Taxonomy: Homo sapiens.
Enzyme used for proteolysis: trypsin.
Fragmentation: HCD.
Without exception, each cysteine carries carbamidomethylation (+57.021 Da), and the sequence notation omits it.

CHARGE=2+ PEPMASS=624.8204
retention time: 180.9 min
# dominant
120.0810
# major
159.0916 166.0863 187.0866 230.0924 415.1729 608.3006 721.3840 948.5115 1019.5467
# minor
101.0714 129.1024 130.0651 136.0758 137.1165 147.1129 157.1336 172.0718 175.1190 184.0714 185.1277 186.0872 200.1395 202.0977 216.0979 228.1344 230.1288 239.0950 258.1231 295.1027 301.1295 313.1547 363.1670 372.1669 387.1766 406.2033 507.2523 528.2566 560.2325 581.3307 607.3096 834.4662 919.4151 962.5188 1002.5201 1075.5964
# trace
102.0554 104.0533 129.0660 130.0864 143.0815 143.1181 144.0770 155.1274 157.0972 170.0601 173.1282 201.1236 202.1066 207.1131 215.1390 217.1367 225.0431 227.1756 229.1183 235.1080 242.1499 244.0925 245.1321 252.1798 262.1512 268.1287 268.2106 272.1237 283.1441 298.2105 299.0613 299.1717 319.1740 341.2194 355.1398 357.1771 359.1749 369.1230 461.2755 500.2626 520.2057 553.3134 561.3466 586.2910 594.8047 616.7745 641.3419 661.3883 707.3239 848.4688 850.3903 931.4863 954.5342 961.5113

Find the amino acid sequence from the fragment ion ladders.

The precursor sits at m/z 624.8204 with charge 2+, so the neutral mass is 1247.626 Da.

y ions in order from the C-terminus, measured from water plus a proton (19.018):
y1 175.1190: +156.1012 = R
y2 262.1512: +87.0322 = S
y3 319.1740: +57.0228 = G
y4 406.2033: +87.0293 = S
y5 507.2523: +101.0490 = T
y6 608.3006: +101.0483 = T
y7 721.3840: +113.0834 = L/I
y8 834.4662: +113.0822 = L/I
y9 948.5115: +114.0453 = N
y10 1019.5467: +71.0352 = A
Step from the final y ion to the whole peptide (MH+): 229.09 = tentatively D + N, or Q + T, order unknown

From a start of one proton (1.007), the b ions read from the N-terminal end:
b ion 230.0924: +229.0851 = tentatively D + N, order unknown
b ion 301.1295: +71.0371 = A
b ion 415.1729: +114.0434 = N
b ion 528.2566: +113.0837 = L/I
b ion 641.3419: +113.0853 = L/I

The steps fix [229.0851 Da]ANLLTTSGSR, where a mass stands for residues that they leave open. L stands for leucine or isoleucine, which have the same mass.

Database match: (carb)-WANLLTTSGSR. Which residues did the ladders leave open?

(carb)-W accounts for the 229.0851 gap (calc. 229.085).
The peptide's calculated mass is 1247.626 Da.

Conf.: confident, 99%
Marked peaks: {"175.1190": "y1", "262.1512": "y2", "319.1740": "y3", "406.2033": "y4", "507.2523": "y5", "608.3006": "y6", "721.3840": "y7", "834.4662": "y8", "948.5115": "y9", "1019.5467": "y10", "230.0924": "b1", "301.1295": "b2", "415.1729": "b3", "528.2566": "b4", "641.3419": "b5", "931.4863": "y9-NH3", "1002.5201": "y10-NH3", "202.0977": "a1", "387.1766": "a3", "500.2626": "a4", "186.0872": "int(AN)", "200.1395": "int(NL-CO)", "215.1390": "int(LT)", "227.1756": "int(LL)", "228.1344": "int(NL)", "299.1717": "int(ANL)", "341.2194": "int(NLL)", "159.0916": "Imm-W"}